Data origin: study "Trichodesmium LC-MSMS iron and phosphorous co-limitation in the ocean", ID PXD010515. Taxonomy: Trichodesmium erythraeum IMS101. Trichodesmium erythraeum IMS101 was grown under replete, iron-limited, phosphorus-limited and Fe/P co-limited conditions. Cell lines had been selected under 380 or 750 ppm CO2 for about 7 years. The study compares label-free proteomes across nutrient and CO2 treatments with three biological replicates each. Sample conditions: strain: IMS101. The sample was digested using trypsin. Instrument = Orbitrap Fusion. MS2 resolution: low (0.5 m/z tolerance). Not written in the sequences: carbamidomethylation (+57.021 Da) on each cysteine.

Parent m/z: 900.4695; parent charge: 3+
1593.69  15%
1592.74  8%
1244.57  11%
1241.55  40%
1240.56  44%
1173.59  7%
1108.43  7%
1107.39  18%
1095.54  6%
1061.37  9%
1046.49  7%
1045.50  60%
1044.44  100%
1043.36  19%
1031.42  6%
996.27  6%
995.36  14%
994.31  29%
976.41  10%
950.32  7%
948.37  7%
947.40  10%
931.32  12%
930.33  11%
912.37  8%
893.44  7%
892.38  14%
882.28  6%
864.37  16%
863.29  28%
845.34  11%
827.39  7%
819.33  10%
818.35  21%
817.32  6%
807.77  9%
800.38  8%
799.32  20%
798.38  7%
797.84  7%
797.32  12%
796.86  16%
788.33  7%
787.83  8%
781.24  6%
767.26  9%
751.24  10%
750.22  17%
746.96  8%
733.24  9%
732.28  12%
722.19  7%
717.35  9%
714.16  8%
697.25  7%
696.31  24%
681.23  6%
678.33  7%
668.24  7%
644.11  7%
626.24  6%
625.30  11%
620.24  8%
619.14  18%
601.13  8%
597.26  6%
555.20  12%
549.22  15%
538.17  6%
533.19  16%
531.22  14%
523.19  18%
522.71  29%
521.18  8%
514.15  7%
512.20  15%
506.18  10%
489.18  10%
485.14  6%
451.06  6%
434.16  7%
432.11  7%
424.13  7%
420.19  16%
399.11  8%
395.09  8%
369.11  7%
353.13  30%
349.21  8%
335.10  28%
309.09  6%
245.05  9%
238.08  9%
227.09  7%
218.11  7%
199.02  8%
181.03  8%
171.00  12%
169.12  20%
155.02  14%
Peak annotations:
ion	m/z
y2	218.11
y3	349.21
y4	420.19
b7 2+	432.11
b4	506.18
y10 2+	522.71
y5	533.19
b5-H2O	601.13
b5	619.14
b5 iso1	620.24
y7	717.35
b6-H2O	732.28
b6	750.22
b6 iso1	751.24
y16-H2O 2+	787.83
y16 2+	796.86
y8	818.35
y8 iso1	819.33
b7	863.29
b7 iso1	864.37
y9	947.40
y9 iso1	948.37
b8	994.31
b8 iso1	995.36
y10	1044.44
y10 iso1	1045.50
b9	1107.39
b9 iso1	1108.43
y12	1240.56
y16	1592.74
Best match: M(+15.99)DDKLMLMIPGPTPVPETALLAMAK
Chance of being right: 0.99
Modifications: oxidation on M1 | Formula: C119H203N27O35S4 | Calculated mass: 2698.3818 Da | Precursor error: +1.8 ppm | Source protein: Serine--glyoxylate transaminase (Tery_3167, Q10ZM9) | Location: 1-25 | Organism: Trichodesmium erythraeum | Residues the ladder does not order: M1-K4, P10-T13, P14-V15, A19-L20, A24-K25